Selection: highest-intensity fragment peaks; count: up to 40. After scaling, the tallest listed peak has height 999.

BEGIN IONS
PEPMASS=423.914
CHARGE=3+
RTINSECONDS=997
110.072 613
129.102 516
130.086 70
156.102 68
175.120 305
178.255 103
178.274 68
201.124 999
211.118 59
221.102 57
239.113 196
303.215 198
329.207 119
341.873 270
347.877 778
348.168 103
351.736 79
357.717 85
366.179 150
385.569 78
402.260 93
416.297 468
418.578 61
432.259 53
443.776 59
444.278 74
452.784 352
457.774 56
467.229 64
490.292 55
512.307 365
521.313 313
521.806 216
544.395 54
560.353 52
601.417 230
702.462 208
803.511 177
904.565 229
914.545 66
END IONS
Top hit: DIHTTTGKIKR (confidence 99%)
Mods: none; Chemical formula: C54H96N18O17; Matched intensity: 75%; Bond coverage: 9 of 10; Source protein: Phosphatidylserine synthase 1 (PTDSS1, P48651); Residues: 252-262; Precursor neutral mass: 1268.720 Da
Fragment ions:
| m/z | ion |
|---|---|
| 110.07 | Imm-H |
| 175.12 | y1 |
| 201.12 | a2 |
| 211.12 | int(HT-CO) |
| 221.10 | int(HT-H2O) |
| 239.11 | int(HT) |
| 303.22 | y2 |
| 347.88 | y9+++ |
| 348.17 | b3-H2O |
| 351.74 | y6++ |
| 366.18 | b3 |
| 402.26 | y7++ |
| 416.30 | y3 |
| 443.78 | y8-H2O++ |
| 452.78 | y8++ |
| 467.23 | b4 |
| 512.31 | y9-H2O++ |
| 521.31 | y9++ |
| 544.40 | y4 |
| 601.42 | y5 |
| 702.46 | y6 |
| 803.51 | y7 |
| 904.57 | y8 |

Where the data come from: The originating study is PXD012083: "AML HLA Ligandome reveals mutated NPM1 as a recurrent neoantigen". Material from Homo sapiens was analysed. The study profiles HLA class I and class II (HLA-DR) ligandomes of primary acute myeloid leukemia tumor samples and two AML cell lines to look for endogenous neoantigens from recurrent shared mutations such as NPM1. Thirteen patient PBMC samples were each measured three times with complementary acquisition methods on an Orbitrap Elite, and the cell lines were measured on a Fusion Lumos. Sample conditions: clinical group: acute myeloid leukemia; extract: HLA-bound peptides (immunoprecipitation). No protease step here; the peptides were measured undigested. MS/MS fragmentation: HCD.